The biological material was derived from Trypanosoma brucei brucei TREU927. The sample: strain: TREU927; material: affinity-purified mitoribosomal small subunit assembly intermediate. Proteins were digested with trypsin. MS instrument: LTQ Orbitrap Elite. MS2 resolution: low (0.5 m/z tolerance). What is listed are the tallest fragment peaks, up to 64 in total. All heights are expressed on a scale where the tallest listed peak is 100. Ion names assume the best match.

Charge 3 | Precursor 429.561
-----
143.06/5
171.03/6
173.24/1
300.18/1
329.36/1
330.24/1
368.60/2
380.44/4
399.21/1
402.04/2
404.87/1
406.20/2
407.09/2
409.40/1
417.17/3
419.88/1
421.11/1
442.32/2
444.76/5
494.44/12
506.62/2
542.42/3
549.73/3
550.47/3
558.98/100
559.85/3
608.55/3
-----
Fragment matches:
380.44  y6(2+)
444.76  y7(2+) +E
494.44  y8(2+) +V
558.98  y9(2+) +E
608.55  y10(2+) +V
171.03  b2 +AV
549.73  y9-18(2+)
143.06  a2
Plausible peptides:
#1 AVEVEGEEIRR | confident
Modifications: none
Elemental formula: C53H91N17O20
Theoretical neutral mass: 1285.6626 Da
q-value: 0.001
Protein match: Uncharacterized protein (Tb08.5H5.160, Q57UK9)